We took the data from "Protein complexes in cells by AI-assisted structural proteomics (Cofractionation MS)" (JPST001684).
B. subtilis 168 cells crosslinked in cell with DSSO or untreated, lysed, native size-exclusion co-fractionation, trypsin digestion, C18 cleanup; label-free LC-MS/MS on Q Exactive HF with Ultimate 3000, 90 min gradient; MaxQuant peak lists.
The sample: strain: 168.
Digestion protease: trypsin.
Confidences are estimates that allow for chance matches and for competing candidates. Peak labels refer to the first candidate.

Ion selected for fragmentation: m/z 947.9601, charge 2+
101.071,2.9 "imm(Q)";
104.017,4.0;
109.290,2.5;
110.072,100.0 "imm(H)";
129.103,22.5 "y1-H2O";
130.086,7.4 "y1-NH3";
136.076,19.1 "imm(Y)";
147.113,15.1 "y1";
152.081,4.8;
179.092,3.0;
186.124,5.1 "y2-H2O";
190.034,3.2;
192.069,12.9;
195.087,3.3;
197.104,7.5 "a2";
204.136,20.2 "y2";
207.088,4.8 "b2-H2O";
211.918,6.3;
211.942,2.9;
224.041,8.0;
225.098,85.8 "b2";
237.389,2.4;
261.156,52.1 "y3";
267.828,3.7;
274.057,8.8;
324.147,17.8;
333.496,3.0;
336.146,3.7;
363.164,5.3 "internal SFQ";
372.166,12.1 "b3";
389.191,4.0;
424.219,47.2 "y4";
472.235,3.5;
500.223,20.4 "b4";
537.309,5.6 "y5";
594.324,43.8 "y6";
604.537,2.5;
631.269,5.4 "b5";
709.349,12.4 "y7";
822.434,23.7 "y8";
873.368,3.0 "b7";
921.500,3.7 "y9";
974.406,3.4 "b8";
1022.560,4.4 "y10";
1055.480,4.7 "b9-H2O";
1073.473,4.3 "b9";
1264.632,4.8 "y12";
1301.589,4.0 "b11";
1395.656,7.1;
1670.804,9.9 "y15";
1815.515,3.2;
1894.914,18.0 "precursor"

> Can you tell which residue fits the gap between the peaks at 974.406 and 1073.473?
Subtraction gives 99.067, which matches the residue mass of valine (V) (99.068).

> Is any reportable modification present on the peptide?
Modifications to report: none.

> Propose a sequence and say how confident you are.
* HSFQMNQTVLDGLYGGK 99%

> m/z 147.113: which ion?
The ion y1 accounts for m/z 147.113: the last residue (K), charge 1+.

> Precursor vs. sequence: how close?
We calculate m/z 947.9594, so the error is +0.7 ppm.